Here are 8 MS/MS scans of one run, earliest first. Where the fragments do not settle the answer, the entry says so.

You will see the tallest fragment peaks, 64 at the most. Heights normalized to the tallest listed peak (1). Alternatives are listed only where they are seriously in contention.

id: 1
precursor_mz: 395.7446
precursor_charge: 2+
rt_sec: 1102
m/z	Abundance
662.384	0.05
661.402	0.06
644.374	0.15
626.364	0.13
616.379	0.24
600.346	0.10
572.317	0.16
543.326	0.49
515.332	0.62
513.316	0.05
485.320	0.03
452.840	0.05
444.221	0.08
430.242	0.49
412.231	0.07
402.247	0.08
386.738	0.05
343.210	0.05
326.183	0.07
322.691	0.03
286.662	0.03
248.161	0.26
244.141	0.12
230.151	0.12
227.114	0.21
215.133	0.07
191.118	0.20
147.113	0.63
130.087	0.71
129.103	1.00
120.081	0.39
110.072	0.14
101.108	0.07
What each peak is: none
Proposed sequence: unidentified

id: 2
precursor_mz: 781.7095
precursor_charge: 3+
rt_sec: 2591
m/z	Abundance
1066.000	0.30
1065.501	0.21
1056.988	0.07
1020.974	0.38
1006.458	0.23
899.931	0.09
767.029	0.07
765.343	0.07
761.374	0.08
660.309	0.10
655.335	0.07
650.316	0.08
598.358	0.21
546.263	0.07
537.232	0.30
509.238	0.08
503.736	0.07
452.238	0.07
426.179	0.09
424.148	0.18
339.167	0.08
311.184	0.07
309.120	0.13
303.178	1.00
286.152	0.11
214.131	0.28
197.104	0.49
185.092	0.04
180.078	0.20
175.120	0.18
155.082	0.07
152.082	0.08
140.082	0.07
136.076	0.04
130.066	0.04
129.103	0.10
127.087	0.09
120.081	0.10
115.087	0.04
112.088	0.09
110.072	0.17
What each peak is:
y1	175.120
y2	303.178
y4	546.263
y8	1006.458
y8^2	503.736
y18^2	1065.501
b2	214.131
b3	311.184
b14^2	761.374
b18^2	1020.974
y2-NH3	286.152
y18-NH3^2	1056.988
b2-NH3	197.104
internal-PG-CO	127.087
internal-PG	155.082
internal-PS	185.092
R-NH3 immonium	112.088
F immonium	120.081
y18^2 isotope	1066.000
Proposed sequence: GRPGPRPWC(cam)ATTPSFEQDQR (90%)

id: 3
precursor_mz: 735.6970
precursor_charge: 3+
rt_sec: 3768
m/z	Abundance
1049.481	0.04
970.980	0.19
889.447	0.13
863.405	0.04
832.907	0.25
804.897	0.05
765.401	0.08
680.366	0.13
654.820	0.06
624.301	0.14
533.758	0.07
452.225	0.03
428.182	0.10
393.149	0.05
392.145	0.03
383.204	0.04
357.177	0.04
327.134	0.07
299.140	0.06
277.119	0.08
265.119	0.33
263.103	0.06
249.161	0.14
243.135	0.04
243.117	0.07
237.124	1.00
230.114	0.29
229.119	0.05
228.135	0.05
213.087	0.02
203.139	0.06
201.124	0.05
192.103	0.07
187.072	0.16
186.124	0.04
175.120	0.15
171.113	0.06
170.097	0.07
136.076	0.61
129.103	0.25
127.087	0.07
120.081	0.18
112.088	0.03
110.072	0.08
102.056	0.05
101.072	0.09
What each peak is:
y1	175.120
y6	765.401
y6^2	383.204
y8^2	533.758
y10^2	654.820
y14^2	832.907
y15^2	889.447
y16^2	970.980
b2	265.119
b3	428.182
y7-NH3	863.405
y8-NH3	1049.481
a2	237.124
internal-IG	171.113
internal-VE-CO	201.124
internal-GAV	228.135
internal-VE	229.119
internal-EL	243.135
internal-YY-CO	299.140
internal-YY	327.134
internal-GAVE	357.177
E immonium	102.056
R-NH3 immonium	112.088
Y immonium	136.076
Proposed sequence: TYYIGAVELEWDYSPSRR (90%)

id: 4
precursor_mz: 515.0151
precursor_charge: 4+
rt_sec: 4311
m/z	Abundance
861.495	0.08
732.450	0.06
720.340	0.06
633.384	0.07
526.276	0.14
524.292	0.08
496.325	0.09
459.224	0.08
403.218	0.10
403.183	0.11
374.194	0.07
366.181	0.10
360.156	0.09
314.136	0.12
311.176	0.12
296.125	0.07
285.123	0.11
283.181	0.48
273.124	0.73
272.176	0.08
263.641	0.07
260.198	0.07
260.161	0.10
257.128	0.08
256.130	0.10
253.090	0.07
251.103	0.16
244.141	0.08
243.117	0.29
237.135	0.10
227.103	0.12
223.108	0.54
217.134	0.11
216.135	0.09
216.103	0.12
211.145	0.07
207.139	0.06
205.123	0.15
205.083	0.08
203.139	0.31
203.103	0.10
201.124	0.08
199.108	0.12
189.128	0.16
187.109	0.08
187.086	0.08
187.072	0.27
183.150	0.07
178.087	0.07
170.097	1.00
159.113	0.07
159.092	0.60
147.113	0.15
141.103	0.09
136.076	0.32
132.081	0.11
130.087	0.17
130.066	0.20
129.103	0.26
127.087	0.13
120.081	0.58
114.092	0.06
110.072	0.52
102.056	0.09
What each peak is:
y1	147.113
y2	260.198
y4	496.325
y5	633.384
y6	732.450
y7	861.495
y8^2	524.292
b2	251.103
y1-H2O	129.103
y1-NH3	130.087
a2	223.108
internal-PES-H2O	296.125
internal-PES	314.136
internal-VHH	374.194
E immonium	102.056
H immonium	110.072
F immonium	120.081
Y immonium	136.076
W immonium	159.092
Proposed sequence: SYFPESWLWEVHHVLK (99%)

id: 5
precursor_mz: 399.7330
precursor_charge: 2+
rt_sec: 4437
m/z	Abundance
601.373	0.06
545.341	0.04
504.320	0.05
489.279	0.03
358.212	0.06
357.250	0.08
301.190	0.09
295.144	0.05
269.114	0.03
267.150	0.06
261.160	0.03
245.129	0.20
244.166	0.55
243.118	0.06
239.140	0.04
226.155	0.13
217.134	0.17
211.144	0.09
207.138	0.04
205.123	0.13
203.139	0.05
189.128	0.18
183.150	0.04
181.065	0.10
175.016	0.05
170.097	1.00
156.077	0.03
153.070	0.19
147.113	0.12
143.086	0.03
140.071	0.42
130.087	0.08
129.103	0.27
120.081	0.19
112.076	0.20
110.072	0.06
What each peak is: none
Proposed sequence: unidentified

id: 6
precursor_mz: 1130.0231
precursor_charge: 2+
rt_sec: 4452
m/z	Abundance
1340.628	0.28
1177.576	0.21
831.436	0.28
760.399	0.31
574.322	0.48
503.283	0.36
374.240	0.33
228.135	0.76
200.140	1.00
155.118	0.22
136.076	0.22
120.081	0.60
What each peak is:
y3	374.240
y4	503.283
y5	574.322
y6	760.399
y7	831.436
y10	1177.576
y11	1340.628
b2	228.135
a2	200.140
F immonium	120.081
Y immonium	136.076
Proposed sequence: NLTDFAEQYSMQAWAENLK (90%)

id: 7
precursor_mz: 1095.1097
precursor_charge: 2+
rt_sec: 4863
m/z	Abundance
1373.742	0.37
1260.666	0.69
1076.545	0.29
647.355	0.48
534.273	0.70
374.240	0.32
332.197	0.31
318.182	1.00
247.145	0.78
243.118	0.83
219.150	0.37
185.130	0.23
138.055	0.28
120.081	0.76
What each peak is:
y4	374.240
y5	534.273
y6	647.355
y10	1076.545
y12	1260.666
y13	1373.742
b2	247.145
b3	318.182
a2	219.150
internal-AL	185.130
internal-FAL	332.197
F immonium	120.081
Proposed sequence: VFALASNLIAIDSQVLC(cam)GAVK (90%)

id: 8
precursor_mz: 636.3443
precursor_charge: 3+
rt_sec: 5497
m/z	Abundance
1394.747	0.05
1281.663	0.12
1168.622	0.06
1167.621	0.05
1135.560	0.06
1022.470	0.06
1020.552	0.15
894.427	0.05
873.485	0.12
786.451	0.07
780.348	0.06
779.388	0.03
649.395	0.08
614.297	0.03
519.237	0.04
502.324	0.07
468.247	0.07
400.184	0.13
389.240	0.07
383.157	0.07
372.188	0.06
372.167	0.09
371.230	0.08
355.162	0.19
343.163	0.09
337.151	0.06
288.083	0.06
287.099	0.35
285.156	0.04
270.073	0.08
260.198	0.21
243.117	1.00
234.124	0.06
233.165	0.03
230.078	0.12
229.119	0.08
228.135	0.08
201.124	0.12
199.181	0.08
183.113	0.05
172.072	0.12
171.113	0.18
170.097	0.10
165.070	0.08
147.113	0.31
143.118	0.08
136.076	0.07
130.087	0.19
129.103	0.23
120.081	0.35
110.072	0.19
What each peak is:
y1	147.113
y2	260.198
y3	389.240
y4	502.324
y5	649.395
y6	786.451
y7	873.485
y8	1020.552
y9	1167.621
y10	1281.663
y11	1394.747
b2	171.113
b3	285.156
b4	400.184
y1-H2O	129.103
y1-NH3	130.087
y3-H2O	371.230
b4-NH3	383.157
a2	143.118
a4	372.188
internal-GN	172.072
internal-DL-CO	201.124
internal-LN	228.135
internal-DL	229.119
internal-ND	230.078
internal-GND	287.099
internal-NDL	343.163
internal-FSH	372.167
internal-FFSH	519.237
H immonium	110.072
F immonium	120.081
y9 isotope	1168.622
Proposed sequence: IGNDLLNFFSHFIELK (99%)

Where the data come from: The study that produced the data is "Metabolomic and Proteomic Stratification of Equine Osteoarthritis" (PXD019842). The biological source of the sample is Equus caballus. The digest was prepared with trypsin. Source instrument: Q Exactive.